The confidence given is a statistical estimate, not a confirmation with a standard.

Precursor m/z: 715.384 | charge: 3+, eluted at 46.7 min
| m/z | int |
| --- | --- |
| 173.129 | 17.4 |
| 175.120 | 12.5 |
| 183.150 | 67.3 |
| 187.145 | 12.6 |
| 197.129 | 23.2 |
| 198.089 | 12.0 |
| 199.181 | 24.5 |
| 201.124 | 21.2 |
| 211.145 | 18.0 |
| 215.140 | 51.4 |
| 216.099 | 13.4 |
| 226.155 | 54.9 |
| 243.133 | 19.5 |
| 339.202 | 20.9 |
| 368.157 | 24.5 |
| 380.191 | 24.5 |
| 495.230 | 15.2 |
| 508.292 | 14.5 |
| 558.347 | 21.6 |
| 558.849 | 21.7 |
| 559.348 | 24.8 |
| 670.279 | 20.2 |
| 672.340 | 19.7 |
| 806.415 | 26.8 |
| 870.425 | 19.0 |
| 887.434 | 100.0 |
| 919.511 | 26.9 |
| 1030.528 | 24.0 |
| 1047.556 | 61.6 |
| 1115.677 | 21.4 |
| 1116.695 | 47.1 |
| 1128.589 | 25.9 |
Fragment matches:
a2 183.150
b2 211.145
internal QPI 339.202
b6 672.340
y6 806.415
b8 887.434
y7 919.511
y8-NH3 1030.528
y8 1047.556
Ranking:
  LPISM(+15.99)NSQPIQIQQQQFK | high
Chemical formula: C94H154N26O29S; Monoisotopic mass: 2143.1096 Da; Cleavages seen: 6 of 17; From protein: Probable serine/threonine-protein kinase PLK (PLK, Q86HN7); Residues the ladder does not order: L1-P2, I3-N6, S7-Q8, P9-I10, Q13-K18

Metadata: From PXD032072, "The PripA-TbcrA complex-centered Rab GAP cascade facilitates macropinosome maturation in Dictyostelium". The sample was obtained from Dictyostelium discoideum. Digested with trypsin. The measurements used Q Exactive as the mass spectrometer and HCD for fragmentation.